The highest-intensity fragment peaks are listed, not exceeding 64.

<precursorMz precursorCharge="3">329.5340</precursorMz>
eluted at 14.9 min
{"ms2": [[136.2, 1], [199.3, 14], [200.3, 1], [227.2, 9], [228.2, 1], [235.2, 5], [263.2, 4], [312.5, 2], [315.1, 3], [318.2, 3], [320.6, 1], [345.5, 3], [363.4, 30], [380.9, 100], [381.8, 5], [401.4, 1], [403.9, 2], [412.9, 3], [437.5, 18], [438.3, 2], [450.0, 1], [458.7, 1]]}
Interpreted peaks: 199.3 -> a(2); 227.2 -> b(2); 345.5 -> y(6)++; 380.9 -> y(7)++; 437.5 -> y(8)++
ID: LLAGEEVKK
Confidence: probable
Modifications: none; Elemental formula: C44H79N11O14; Monoisotopic mass: 985.5808 Da; Mass error: -0.6 ppm; Share of listed intensity explained: 69%; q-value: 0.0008; Precursor neutral mass: 985.580 Da; Order not fixed by the main ion series: G4-K9

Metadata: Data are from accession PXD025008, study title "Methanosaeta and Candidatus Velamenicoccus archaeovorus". The proteins underwent trypsin digestion. The fragmentation method was CID, and the measurements were made on LTQ Orbitrap Velos. MS2 resolution: low (0.5 m/z tolerance).